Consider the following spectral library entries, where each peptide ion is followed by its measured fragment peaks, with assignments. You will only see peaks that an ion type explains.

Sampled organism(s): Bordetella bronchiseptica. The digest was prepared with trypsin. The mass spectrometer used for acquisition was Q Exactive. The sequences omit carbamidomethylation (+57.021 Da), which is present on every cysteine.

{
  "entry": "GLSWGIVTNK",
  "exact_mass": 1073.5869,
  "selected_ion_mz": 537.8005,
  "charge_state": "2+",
  "peak_list": [[129.1023, 100, "y1-H2O"], [130.0864, 15, "y1-NH3"], [143.1180, 82, "a2"], [147.1122, 18, "y1"], [159.0915, 55, "imm. W"], [171.1131, 33, "b2"], [240.1342, 5, "b3-H2O"], [258.1443, 6, "b3"], [261.1553, 17, "y2"], [270.1804, 5, "int(GIV)"], [331.1385, 10, "int(SWG)"], [345.1776, 5, "y3-NH3"], [362.2036, 30, "y3"], [461.2687, 13, "y4"], [631.3790, 30, "y6"], [817.4502, 8, "y7"], [904.4878, 11, "y8"]]
}
Assignment confidence: 0.99

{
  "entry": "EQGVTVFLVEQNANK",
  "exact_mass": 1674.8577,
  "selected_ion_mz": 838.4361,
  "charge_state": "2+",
  "peak_list": [[101.0713, 20, "imm. Q"], [102.0552, 28, "a1"], [120.0810, 35, "imm. F"], [129.1023, 100, "y1-H2O"], [130.0860, 18, "y1-NH3"], [147.1128, 25, "y1"], [173.1280, 17, "int(VT-CO)"], [183.1126, 12, "int(VT-H2O)"], [186.0868, 12, "int(QG)"], [201.1228, 25, "int(VT)"], [240.0974, 69, "b2-H2O"], [240.1342, 30, "int(GVT-H2O)"], [241.0802, 9, "b2-NH3"], [258.1085, 31, "b2"], [258.1447, 15, "int(GVT)"], [261.1558, 29, "y2"], [297.1198, 70, "b3-H2O"], [315.1295, 43, "b3"], [332.1927, 16, "y3"], [357.1754, 12, "int(VEQ)"], [386.2019, 12, "int(QGVT)"], [396.1861, 10, "b4-H2O"], [446.2363, 18, "y4"], [497.2327, 24, "b5-H2O"], [523.2714, 9, "y9-NH3 2+"], [574.2956, 18, "y5"], [596.3015, 10, "b6-H2O"], [703.3342, 41, "y6"], [802.4055, 32, "y7"], [915.4838, 26, "y8"], [1062.5568, 43, "y9"], [1161.6183, 22, "y10"]]
}
Assignment confidence: 0.99